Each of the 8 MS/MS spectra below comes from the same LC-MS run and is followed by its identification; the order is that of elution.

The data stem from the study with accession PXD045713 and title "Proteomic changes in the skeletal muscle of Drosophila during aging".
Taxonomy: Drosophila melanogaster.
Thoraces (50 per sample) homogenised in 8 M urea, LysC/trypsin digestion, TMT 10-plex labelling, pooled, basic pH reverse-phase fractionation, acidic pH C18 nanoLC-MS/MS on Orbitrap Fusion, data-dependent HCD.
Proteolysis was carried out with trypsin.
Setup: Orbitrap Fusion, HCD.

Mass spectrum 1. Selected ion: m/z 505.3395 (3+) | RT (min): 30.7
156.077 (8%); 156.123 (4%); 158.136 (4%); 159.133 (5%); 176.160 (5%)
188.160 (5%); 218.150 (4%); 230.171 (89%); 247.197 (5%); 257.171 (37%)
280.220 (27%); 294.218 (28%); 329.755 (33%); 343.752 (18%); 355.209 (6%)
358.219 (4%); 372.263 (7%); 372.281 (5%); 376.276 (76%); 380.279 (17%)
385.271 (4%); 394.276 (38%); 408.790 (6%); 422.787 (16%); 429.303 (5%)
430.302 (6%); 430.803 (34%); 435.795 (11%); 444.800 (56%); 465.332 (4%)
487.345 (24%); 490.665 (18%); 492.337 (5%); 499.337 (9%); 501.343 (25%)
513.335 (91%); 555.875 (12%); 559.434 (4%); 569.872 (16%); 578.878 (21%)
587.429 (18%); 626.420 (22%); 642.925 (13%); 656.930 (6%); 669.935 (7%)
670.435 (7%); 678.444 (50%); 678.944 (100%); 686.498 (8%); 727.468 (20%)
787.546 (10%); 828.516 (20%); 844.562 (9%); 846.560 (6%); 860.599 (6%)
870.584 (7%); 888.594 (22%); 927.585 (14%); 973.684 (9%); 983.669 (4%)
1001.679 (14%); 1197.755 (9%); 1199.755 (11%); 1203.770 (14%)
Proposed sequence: (+229.16)-K(+229.16)VTTIHK(+229.16) [99%]
Theoretical neutral mass: 1512.9960 Da
Measured neutral mass: 1512.997 Da
Order taken from the database: none
Fragment ions:
376.276	y1
513.335	y2
257.171	y2 2+
626.420	y3
727.468	y4
828.516	y5
927.585	y6
587.429	b1
294.218	b1 2+
686.498	b2
343.752	b2 2+
787.546	b3
394.276	b3 2+
888.594	b4
444.800	b4 2+
1001.679	b5
501.343	b5 2+
569.872	b6 2+
385.271	b3-H2O 2+
870.584	b4-H2O
435.795	b4-H2O 2+
983.669	b5-H2O
492.337	b5-H2O 2+
559.434	a1
860.599	a4
973.684	a5
499.337	precursor-H2O 3+
230.171	intact tag

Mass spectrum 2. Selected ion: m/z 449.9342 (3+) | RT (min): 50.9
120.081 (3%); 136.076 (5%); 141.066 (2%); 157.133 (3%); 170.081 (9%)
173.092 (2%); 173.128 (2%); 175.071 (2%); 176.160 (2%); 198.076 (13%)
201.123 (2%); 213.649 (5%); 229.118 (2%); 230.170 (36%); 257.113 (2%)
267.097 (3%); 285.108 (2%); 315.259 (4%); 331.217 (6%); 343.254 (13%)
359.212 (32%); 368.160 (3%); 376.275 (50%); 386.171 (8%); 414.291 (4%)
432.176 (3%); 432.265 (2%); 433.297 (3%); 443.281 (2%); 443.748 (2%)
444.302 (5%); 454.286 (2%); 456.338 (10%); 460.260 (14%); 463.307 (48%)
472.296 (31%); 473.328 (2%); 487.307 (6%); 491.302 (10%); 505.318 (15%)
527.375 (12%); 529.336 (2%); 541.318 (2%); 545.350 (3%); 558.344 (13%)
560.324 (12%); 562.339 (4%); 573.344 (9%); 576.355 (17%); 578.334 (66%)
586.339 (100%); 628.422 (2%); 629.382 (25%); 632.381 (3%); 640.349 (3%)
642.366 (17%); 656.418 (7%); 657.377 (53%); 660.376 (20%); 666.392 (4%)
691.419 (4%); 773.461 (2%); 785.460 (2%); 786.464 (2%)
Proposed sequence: (+229.16)-ELNALDSK(+229.16) [99%]
Theoretical neutral mass: 1346.7811 Da
Measured neutral mass: 1346.781 Da
Order taken from the database: none
Fragment ions:
376.275	y1
463.307	y2
578.334	y3
691.419	y4
359.212	b1
472.296	b2
586.339	b3
657.377	b4
560.324	y3-H2O
454.286	b2-H2O
640.349	b4-NH3
331.217	a1
444.302	a2
558.344	a3
629.382	a4
201.123	internal LD-CO
229.118	internal LD
230.170	intact tag
Probably co-isolated: (+229.16)-LIAEEADK(+229.16), charge 3, m/z 449.60; its peaks: b2 456.338, y2 491.302, b3 527.375, y3 562.339, b4 656.418, b5 785.460

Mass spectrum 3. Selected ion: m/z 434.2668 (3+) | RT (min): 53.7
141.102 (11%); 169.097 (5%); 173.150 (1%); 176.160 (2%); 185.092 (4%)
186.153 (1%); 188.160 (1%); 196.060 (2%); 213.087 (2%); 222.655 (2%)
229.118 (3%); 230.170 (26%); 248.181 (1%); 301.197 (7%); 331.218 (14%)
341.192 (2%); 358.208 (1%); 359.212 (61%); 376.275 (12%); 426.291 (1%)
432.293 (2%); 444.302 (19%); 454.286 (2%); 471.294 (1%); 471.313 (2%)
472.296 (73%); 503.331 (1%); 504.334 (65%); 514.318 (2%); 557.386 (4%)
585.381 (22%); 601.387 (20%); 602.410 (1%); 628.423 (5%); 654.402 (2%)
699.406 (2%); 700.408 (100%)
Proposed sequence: (+229.16)-EIIDPAGK(+229.16) [99%]
Theoretical neutral mass: 1299.7804 Da
Measured neutral mass: 1299.779 Da
Order taken from the database: A6-G7
Fragment ions:
376.275	y1
504.334	y3
601.387	y4
301.197	y4 2+
359.212	b1
472.296	b2
585.381	b3
700.408	b4
454.286	b2-H2O
331.218	a1
444.302	a2
557.386	a3
141.102	internal PA-CO
169.097	internal PA
185.092	internal DP-CO
213.087	internal DP
229.118	internal ID
230.170	intact tag

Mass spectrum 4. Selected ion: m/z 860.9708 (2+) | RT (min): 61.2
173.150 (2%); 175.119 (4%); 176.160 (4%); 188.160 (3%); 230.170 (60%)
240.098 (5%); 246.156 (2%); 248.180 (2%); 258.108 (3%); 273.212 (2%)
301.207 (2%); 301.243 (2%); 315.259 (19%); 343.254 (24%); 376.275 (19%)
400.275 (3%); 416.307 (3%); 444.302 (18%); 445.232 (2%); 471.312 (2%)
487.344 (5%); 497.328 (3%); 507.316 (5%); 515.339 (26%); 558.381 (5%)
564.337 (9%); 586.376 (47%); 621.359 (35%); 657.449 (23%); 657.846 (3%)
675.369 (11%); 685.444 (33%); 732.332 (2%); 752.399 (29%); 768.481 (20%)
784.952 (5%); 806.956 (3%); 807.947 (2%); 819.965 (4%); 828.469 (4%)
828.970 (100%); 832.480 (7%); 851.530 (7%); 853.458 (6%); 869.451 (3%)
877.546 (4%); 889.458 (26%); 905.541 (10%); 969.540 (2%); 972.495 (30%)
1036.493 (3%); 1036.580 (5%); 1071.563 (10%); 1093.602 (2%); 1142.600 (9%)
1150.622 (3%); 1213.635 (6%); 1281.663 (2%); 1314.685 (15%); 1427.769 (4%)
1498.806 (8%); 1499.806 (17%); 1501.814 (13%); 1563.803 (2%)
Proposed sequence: (+229.16)-ITAAVM(+15.99)HMGGMK(+229.16) [99%]
Theoretical neutral mass: 1719.9240 Da
Measured neutral mass: 1719.927 Da
Order taken from the database: none
Fragment ions:
376.275	y1
507.316	y2
564.337	y3
621.359	y4
752.399	y5
889.458	y6
445.232	y6 2+
1036.493	y7
343.254	b1
444.302	b2
515.339	b3
586.376	b4
685.444	b5
832.480	b6
969.540	b7
972.495	y7-CH4SO
1071.563	y8-CH4SO
1142.600	y9-CH4SO
1213.635	y10-CH4SO
1314.685	y11-CH4SO
497.328	b3-H2O
768.481	b6-CH4SO
905.541	b7-CH4SO
1036.580	b8-CH4SO
1093.602	b9-CH4SO
1150.622	b10-CH4SO
1281.663	b11-CH4SO
315.259	a1
416.307	a2
487.344	a3
558.381	a4
657.449	a5
828.970	precursor-CH4SO 2+
230.170	intact tag

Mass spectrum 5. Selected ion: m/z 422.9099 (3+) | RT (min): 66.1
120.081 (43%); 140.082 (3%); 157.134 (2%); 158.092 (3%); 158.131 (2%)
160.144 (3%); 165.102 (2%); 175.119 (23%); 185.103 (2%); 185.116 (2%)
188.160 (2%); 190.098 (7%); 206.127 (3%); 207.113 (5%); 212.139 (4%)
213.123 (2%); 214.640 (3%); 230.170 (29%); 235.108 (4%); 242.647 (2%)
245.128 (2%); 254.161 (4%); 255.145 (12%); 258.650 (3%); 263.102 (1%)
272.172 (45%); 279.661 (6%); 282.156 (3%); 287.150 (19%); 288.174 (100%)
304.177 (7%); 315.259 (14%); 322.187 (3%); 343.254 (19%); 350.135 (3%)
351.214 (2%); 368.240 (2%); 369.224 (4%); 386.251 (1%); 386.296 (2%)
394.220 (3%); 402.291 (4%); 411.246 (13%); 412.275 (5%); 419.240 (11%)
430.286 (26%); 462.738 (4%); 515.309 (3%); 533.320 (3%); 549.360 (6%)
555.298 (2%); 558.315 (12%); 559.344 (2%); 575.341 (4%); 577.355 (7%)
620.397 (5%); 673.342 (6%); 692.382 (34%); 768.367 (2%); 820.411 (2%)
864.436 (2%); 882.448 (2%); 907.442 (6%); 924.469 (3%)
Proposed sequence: (+229.16)-ISFDFRPR [99%]
Theoretical neutral mass: 1265.7083 Da
Measured neutral mass: 1265.708 Da
Order taken from the database: none
Fragment ions:
175.119	y1
272.172	y2
214.640	y3 2+
575.341	y4
288.174	y4 2+
924.469	y7
462.738	y7 2+
343.254	b1
430.286	b2
577.355	b3
692.382	b4
158.092	y1-NH3
254.161	y2-H2O
255.145	y2-NH3
411.246	y3-NH3
206.127	y3-NH3 2+
558.315	y4-NH3
279.661	y4-NH3 2+
673.342	y5-NH3
820.411	y6-NH3
907.442	y7-NH3
412.275	b2-H2O
559.344	b3-H2O
315.259	a1
402.291	a2
549.360	a3
207.113	internal SF-CO
235.108	internal SF
263.102	internal FD
304.177	internal FR
350.135	internal SFD
120.081	imm. F
230.170	intact tag

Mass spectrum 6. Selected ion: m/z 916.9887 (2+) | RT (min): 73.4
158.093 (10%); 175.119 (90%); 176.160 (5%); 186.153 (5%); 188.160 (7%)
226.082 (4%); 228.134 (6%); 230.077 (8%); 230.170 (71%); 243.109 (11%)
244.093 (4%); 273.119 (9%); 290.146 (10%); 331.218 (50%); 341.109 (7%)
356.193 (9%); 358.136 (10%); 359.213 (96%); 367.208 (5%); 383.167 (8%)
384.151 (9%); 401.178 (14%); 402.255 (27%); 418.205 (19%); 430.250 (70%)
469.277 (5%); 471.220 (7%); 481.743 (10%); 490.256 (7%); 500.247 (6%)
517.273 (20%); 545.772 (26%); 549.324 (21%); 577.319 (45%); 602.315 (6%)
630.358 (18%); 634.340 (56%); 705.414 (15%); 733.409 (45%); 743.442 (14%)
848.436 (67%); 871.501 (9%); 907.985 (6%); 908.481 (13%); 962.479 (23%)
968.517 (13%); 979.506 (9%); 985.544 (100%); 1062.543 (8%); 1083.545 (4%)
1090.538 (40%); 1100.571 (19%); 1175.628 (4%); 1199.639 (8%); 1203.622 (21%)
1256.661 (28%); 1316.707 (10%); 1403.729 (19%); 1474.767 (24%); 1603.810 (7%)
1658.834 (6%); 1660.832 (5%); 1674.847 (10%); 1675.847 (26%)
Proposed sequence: (+229.16)-EAFGVDNQLLVQDR [99%]
Theoretical neutral mass: 1831.9631 Da
Measured neutral mass: 1831.963 Da
Order taken from the database: none
Fragment ions:
175.119	y1
290.146	y2
418.205	y3
517.273	y4
630.358	y5
743.442	y6
871.501	y7
985.544	y8
1100.571	y9
1199.639	y10
1256.661	y11
1403.729	y12
1474.767	y13
359.213	b1
430.250	b2
577.319	b3
634.340	b4
733.409	b5
848.436	b6
962.479	b7
1090.538	b8
1203.622	b9
1316.707	b10
158.093	y1-NH3
273.119	y2-NH3
401.178	y3-NH3
500.247	y4-NH3
968.517	y8-NH3
1083.545	y9-NH3
331.218	a1
402.255	a2
549.324	a3
705.414	a5
1062.543	a8
1175.628	a9
907.985	precursor-H2O 2+
908.481	precursor-NH3 2+
228.134	internal VQ
230.077	internal DN
243.109	internal NQ
244.093	internal QD
356.193	internal NQL
358.136	internal DNQ
469.277	internal NQLL
471.220	internal DNQL
230.170	intact tag

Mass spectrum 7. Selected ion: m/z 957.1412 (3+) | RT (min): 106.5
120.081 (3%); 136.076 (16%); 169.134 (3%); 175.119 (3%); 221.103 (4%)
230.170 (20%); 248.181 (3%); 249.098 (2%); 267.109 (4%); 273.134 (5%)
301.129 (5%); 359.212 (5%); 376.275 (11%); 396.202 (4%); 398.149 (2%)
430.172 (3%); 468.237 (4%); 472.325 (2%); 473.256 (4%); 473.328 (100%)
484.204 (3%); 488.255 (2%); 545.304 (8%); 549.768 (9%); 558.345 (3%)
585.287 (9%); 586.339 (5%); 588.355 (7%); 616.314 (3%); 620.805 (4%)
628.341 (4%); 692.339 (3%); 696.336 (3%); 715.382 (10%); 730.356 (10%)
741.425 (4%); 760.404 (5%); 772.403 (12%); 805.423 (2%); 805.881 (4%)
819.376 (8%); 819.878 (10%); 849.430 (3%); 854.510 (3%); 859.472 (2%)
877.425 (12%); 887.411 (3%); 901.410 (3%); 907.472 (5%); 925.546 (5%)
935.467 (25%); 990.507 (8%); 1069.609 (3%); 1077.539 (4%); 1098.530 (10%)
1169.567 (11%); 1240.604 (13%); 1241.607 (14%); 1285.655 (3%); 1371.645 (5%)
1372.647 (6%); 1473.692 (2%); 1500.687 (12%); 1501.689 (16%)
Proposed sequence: (+229.16)-EEQNFISANEIDNM(+15.99)ALIM(+15.99)PTATR [90%]
Theoretical neutral mass: 2868.3837 Da
Measured neutral mass: 2868.402 Da
Order taken from the database: A8-L16, P19-T22
Fragment ions:
175.119	y1
545.304	y5
692.339	y6
805.423	y7
359.212	b1
488.255	b2
616.314	b3
730.356	b4
877.425	b5
990.507	b6
1077.539	b7
628.341	y6-CH4SO
741.425	y7-CH4SO
854.510	y8-CH4SO
925.546	y9-CH4SO
849.430	a5
120.081	imm. F
230.170	intact tag

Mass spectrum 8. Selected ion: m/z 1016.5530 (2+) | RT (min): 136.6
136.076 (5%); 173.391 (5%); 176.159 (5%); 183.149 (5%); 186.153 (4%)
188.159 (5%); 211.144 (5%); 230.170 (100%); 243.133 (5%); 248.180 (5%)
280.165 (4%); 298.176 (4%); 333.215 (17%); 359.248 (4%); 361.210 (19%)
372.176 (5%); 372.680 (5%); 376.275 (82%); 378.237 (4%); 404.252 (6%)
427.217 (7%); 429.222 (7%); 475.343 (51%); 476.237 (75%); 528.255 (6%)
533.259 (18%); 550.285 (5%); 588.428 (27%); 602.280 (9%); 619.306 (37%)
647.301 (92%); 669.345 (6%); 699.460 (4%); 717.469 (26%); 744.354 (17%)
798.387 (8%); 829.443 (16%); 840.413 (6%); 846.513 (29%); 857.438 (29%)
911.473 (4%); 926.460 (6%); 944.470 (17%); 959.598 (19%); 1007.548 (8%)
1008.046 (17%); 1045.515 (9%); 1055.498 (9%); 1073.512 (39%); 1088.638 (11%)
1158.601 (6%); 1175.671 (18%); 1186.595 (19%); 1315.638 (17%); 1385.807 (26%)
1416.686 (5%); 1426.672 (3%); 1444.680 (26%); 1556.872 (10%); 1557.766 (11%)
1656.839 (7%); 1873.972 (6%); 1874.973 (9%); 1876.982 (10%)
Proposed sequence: (+229.16)-MDGNPLSEIEEIVK(+229.16) [99%]
Theoretical neutral mass: 2031.0964 Da
Measured neutral mass: 2031.091 Da
Order taken from the database: none
Fragment ions:
376.275	y1
475.343	y2
588.428	y3
717.469	y4
846.513	y5
959.598	y6
1088.638	y7
1175.671	y8
1385.807	y10
1556.872	y12
361.210	b1
476.237	b2
533.259	b3
647.301	b4
744.354	b5
857.438	b6
944.470	b7
1073.512	b8
1186.595	b9
1315.638	b10
1444.680	b11
1557.766	b12
1656.839	b13
359.248	y1-NH3
699.460	y4-H2O
840.413	b6-NH3
926.460	b7-H2O
1055.498	b8-H2O
1426.672	b11-H2O
333.215	a1
619.306	a4
829.443	a6
1045.515	a8
1158.601	a9
1416.686	a11
1007.548	precursor-H2O 2+
1008.046	precursor-NH3 2+
183.149	internal PL-CO
211.144	internal PL
243.133	internal EI
280.165	internal PLS-H2O
298.176	internal PLS
372.176	internal EIE
427.217	internal PLSE
669.345	internal PLSEIE
230.170	intact tag